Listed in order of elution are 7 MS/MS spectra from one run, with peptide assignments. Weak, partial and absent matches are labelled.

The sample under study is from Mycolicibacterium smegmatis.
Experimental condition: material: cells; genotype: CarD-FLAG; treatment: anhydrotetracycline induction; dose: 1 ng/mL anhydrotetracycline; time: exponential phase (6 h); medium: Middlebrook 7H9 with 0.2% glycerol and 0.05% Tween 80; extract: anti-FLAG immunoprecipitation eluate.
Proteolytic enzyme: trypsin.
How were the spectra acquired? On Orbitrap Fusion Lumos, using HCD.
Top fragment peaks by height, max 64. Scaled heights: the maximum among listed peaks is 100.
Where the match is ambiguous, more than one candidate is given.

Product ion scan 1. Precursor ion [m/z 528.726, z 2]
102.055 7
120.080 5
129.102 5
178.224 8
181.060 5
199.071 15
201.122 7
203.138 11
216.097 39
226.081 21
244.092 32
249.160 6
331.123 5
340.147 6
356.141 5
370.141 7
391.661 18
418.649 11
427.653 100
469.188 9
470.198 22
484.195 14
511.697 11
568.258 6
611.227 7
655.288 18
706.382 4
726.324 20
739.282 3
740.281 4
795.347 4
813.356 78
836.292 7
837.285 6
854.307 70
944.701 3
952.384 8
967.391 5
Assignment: NESASVEDLA with a sodium ion in place of a proton (+21.982 Da) (unlocalised)
ID confidence: 90%
Peak identities:
102.055 7 imm E
120.080 5 unknown
129.102 5 unknown
178.224 8 unknown
181.060 5 unknown
199.071 15 unknown
201.122 7 unknown
203.138 11 y2
216.097 39 a2
226.081 21 b2-H2O
244.092 32 b2
249.160 6 unknown
331.123 5 b3
340.147 6 y3
356.141 5 unknown
370.141 7 unknown
391.661 18 unknown
418.649 11 unknown
427.653 100 unknown
469.188 9 y4
470.198 22 unknown
484.195 14 unknown
511.697 11 unknown
568.258 6 y5
611.227 7 unknown
655.288 18 y6
706.382 4 unknown
726.324 20 y7
739.282 3 unknown
740.281 4 unknown
795.347 4 y8-H2O
813.356 78 y8
836.292 7 b8-H2O
837.285 6 b8-NH3
854.307 70 b8
944.701 3 unknown
952.384 8 unknown
967.391 5 b9

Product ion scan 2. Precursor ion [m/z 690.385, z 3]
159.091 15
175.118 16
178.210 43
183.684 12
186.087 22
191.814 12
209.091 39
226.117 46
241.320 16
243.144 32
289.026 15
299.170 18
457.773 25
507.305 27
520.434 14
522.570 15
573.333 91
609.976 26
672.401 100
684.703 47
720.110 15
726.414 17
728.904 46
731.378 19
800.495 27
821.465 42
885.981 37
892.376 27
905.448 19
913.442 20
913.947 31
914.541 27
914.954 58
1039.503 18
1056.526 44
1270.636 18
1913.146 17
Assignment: ANLEK(cam)LASGDVNKVAEVVR
ID confidence: 70%
Peak identities:
159.091 15 unknown
175.118 16 y1
178.210 43 unknown
183.684 12 unknown
186.087 22 b2
191.814 12 unknown
209.091 39 unknown
226.117 46 unknown
241.320 16 unknown
243.144 32 internal-NK
289.026 15 unknown
299.170 18 b3
457.773 25 y8++
507.305 27 y9++
520.434 14 unknown
522.570 15 unknown
573.333 91 y5
609.976 26 unknown
672.401 100 y6
684.703 47 p-NH3+++
720.110 15 unknown
726.414 17 b6
728.904 46 y14++
731.378 19 unknown
800.495 27 y7
821.465 42 y15++
885.981 37 y16++
892.376 27 unknown
905.448 19 unknown
913.442 20 unknown
913.947 31 unknown
914.541 27 y8
914.954 58 unknown
1039.503 18 b10-NH3
1056.526 44 b10
1270.636 18 unknown
1913.146 17 unknown

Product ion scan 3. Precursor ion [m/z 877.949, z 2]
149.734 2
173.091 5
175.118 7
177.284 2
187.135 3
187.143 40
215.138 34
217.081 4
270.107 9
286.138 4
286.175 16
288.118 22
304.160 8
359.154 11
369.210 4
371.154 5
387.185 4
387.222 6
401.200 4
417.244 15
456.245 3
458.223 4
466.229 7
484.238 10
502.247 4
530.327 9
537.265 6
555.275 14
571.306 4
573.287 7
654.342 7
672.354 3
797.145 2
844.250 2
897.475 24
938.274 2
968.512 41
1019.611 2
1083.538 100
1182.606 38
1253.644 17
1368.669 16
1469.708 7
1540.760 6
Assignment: TLATDAVDAN(-nh3)GNVIIER
ID confidence: 35%
Other possibilities: TLATDAVDANGN(-nh3)VIIER (confidence 35%)
These differ only in where the modification sits.
Peak identities (best match):
149.734 2 unknown
173.091 5 internal-AT
175.118 7 y1
177.284 2 unknown
187.135 3 unknown
187.143 40 a2
215.138 34 b2
217.081 4 internal-TD
270.107 9 internal-ATD-H2O
286.138 4 internal-DAV
286.175 16 b3
288.118 22 internal-ATD
304.160 8 y2
359.154 11 internal-ATDA
369.210 4 b4-H2O
371.154 5 unknown
387.185 4 internal-TDAV
387.222 6 b4
401.200 4 internal-LATD
417.244 15 y3
456.245 3 unknown
458.223 4 unknown
466.229 7 unknown
484.238 10 b5-H2O
502.247 4 b5
530.327 9 y4
537.265 6 unknown
555.275 14 b6-H2O
571.306 4 unknown
573.287 7 b6
654.342 7 b7-H2O
672.354 3 b7
797.145 2 unknown
844.250 2 unknown
897.475 24 y8
938.274 2 unknown
968.512 41 y9
1019.611 2 unknown
1083.538 100 y10
1182.606 38 y11
1253.644 17 y12
1368.669 16 y13
1469.708 7 y14
1540.760 6 y15

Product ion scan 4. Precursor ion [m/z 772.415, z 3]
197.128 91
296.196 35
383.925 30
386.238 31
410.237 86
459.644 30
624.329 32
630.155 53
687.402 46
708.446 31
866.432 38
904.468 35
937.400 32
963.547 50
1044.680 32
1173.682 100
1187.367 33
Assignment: (+26)-LGVNVDQNFEPLYIVSPEKK
ID confidence: 40%
Peak identities:
197.128 91 b2
296.196 35 b3
383.925 30 unknown
386.238 31 y3-H2O
410.237 86 b4
459.644 30 unknown
624.329 32 b6
630.155 53 unknown
687.402 46 y6
708.446 31 unknown
866.432 38 b8
904.468 35 unknown
937.400 32 unknown
963.547 50 y8
1044.680 32 unknown
1173.682 100 y10
1187.367 33 unknown

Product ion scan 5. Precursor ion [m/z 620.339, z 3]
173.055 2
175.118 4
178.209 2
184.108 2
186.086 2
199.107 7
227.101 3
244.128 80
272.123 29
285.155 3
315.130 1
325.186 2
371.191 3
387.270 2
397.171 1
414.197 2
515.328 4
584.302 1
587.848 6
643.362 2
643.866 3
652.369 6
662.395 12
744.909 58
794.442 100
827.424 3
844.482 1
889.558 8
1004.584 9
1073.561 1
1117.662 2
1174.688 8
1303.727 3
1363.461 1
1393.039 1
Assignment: (cam)-DVVGQEGLDKVFQVLR
ID confidence: 85%
Peak identities:
173.055 2 b1
175.118 4 y1
178.209 2 unknown
184.108 2 unknown
186.086 2 internal-GQ
199.107 7 unknown
227.101 3 unknown
244.128 80 a2
272.123 29 b2
285.155 3 internal-VGQ
315.130 1 internal-GQE
325.186 2 unknown
371.191 3 b3
387.270 2 y3
397.171 1 unknown
414.197 2 internal-VGQE
515.328 4 y4
584.302 1 unknown
587.848 6 y10++
643.362 2 y11-H2O++
643.866 3 unknown
652.369 6 y11++
662.395 12 y5
744.909 58 y13++
794.442 100 y14++
827.424 3 unknown
844.482 1 unknown
889.558 8 y7
1004.584 9 y8
1073.561 1 unknown
1117.662 2 y9
1174.688 8 y10
1303.727 3 y11
1363.461 1 unknown
1393.039 1 unknown

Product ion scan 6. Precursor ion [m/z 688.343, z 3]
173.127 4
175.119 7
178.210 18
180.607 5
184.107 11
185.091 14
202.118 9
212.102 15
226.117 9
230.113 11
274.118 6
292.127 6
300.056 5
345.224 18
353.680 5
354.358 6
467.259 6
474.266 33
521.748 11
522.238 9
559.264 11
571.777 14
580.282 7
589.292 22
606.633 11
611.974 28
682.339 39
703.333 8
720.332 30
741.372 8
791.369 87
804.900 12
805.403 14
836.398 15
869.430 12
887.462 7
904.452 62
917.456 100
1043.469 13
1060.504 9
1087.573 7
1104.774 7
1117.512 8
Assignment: QTPQQIVDQVLAMDEGLR and a sodium ion in place of a proton (+21.982 Da), position not fixed by the fragments
ID confidence: 90%
Peak identities:
173.127 4 unknown
175.119 7 y1
178.210 18 unknown
180.607 5 unknown
184.107 11 unknown
185.091 14 unknown
202.118 9 a2
212.102 15 b2-H2O
226.117 9 internal-PQ
230.113 11 b2
274.118 6 unknown
292.127 6 unknown
300.056 5 unknown
345.224 18 y3
353.680 5 unknown
354.358 6 unknown
467.259 6 internal-PQQI
474.266 33 y4
521.748 11 unknown
522.238 9 unknown
559.264 11 unknown
571.777 14 unknown
580.282 7 unknown
589.292 22 y5
606.633 11 unknown
611.974 28 y16+++
682.339 39 p-H2O+++
703.333 8 internal-PQQIVD(na)
720.332 30 y6
741.372 8 unknown
791.369 87 y7
804.900 12 y14++
805.403 14 y14++ isotope
836.398 15 unknown
869.430 12 unknown
887.462 7 unknown
904.452 62 y8
917.456 100 y16++
1043.469 13 b9-NH3
1060.504 9 b9
1087.573 7 unknown
1104.774 7 unknown
1117.512 8 unknown

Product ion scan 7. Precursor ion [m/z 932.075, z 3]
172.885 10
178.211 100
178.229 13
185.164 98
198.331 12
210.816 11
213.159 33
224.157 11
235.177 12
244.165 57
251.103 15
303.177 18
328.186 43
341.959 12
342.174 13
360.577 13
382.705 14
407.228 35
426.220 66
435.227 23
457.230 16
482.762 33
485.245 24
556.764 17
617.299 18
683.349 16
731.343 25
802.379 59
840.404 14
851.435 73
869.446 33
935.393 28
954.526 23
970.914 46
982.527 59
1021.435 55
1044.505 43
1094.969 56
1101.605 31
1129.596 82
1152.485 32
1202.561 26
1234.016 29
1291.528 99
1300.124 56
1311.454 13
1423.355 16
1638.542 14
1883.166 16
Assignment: LVDYDFTAAMEDELDEIANGQEQR and a sodium ion in place of a proton (+21.982 Da), position not fixed by the fragments
ID confidence: 90%
Peak identities:
172.885 10 unknown
178.211 100 unknown
178.229 13 unknown
185.164 98 a2
198.331 12 unknown
210.816 11 unknown
213.159 33 b2
224.157 11 unknown
235.177 12 unknown
244.165 57 unknown
251.103 15 unknown
303.177 18 y2
328.186 43 b3
341.959 12 unknown
342.174 13 unknown
360.577 13 unknown
382.705 14 unknown
407.228 35 unknown
426.220 66 unknown
435.227 23 unknown
457.230 16 unknown
482.762 33 unknown
485.245 24 unknown
556.764 17 unknown
617.299 18 y5
683.349 16 unknown
731.343 25 y6
802.379 59 y7
840.404 14 unknown
851.435 73 unknown
869.446 33 unknown
935.393 28 y16++
954.526 23 unknown
970.914 46 y17++
982.527 59 unknown
1021.435 55 y18++
1044.505 43 y9
1094.969 56 y19++
1101.605 31 unknown
1129.596 82 unknown
1152.485 32 y20++
1202.561 26 unknown
1234.016 29 y21++
1291.528 99 y22++
1300.124 56 unknown
1311.454 13 unknown
1423.355 16 unknown
1638.542 14 unknown
1883.166 16 unknown